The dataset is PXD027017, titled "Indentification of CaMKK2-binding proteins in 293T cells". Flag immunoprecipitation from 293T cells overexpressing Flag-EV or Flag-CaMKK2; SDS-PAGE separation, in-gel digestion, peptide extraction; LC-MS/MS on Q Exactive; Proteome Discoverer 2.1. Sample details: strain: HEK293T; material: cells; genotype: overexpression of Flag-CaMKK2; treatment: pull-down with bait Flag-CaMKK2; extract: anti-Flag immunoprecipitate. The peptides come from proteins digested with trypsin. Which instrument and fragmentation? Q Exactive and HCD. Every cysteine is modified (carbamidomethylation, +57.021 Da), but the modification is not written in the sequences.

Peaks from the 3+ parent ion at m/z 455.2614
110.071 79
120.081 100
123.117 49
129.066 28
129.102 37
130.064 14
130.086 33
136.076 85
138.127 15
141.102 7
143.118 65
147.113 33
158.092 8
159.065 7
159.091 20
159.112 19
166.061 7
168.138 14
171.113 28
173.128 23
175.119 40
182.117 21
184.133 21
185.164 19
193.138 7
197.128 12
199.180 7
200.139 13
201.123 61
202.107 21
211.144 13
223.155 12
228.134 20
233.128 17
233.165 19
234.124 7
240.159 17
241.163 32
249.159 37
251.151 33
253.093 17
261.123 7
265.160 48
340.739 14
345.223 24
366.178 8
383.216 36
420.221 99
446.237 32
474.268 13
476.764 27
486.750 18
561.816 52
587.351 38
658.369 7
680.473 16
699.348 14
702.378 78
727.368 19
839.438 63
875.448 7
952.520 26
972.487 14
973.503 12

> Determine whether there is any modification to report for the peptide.
No, there is none to report.

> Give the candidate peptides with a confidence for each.
#1 AGLGILHDIEGIR, 99%

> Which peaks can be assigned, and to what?
mz,ion
175.119,y1
345.223,y3
474.268,y4
587.351,y5
702.378,y6
839.438,y7
420.221,y7++
952.520,y8
476.764,y8++
561.816,y10++
129.066,b2
158.092,y1-NH3
228.134,int GLG
366.178,int LHD
110.071,imm. H

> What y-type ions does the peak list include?
y1, y3, y4, y5, y6, y7, y8 and y10.

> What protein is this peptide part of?
tRNA N6-adenosine threonylcarbamoyltransferase, mitochondrial (OSGEPL1, Q9H4B0), residues 373 to 385.